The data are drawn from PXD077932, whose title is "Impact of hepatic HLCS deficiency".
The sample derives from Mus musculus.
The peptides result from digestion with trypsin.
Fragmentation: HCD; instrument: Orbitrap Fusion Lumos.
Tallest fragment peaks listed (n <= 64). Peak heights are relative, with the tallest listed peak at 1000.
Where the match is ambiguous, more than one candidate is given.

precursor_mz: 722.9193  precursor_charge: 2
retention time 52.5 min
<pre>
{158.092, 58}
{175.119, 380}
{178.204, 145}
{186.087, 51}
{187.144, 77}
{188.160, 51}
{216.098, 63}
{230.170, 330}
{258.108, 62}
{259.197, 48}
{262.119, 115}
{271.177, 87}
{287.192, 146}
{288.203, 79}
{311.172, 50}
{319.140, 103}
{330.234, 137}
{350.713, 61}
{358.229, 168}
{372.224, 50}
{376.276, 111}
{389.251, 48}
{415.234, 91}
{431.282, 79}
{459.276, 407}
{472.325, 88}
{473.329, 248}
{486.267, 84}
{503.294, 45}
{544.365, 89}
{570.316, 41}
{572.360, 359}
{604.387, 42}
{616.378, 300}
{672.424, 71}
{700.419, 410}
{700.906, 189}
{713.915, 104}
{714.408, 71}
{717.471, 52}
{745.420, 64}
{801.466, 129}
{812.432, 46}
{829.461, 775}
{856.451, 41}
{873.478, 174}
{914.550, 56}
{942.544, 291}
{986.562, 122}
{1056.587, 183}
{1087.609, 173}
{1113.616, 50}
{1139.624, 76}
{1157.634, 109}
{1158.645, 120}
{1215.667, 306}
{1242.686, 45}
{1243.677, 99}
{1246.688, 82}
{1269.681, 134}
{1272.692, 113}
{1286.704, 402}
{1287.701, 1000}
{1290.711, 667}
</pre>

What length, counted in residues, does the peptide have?
It has 11 residues.

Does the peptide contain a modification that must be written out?
Yes, specifically a TMT 6/10/11-plex tag on the N-terminus.

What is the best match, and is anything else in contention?
[TMT6plex]-GATIQELNTIR (99%)

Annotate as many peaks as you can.
y1-NH3+ at 158.092; y1+ at 175.119; internal NT at 216.098; cleaved tag at 230.170; internal QE at 258.108; a1+ at 259.197; y2-NH3+ at 271.177; b1+ at 287.192; y2+ at 288.203; a2+ at 330.234; b2+ at 358.229; y3-NH3+ at 372.224; y3+ at 389.251; a3+ at 431.282; b3+ at 459.276; y4-NH3+ at 486.267; y4+ at 503.294; a4+ at 544.365; b4+ at 572.360; y5+ at 616.378; a5+ at 672.424; b5+ at 700.419; parent-H2O++ at 713.915; parent-NH3++ at 714.408; y6+ at 745.420; a6+ at 801.466; b6-NH3+ at 812.432; b6+ at 829.461; y7-NH3+ at 856.451; y7+ at 873.478; a7+ at 914.550; b7+ at 942.544; y8+ at 986.562; b8+ at 1056.587; y9+ at 1087.609; b9-H2O+ at 1139.624; b9+ at 1157.634; y10+ at 1158.645

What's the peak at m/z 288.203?
m/z: 288.203 | Ion: y2+ | Description: the last 2 residues (IR), charge 1+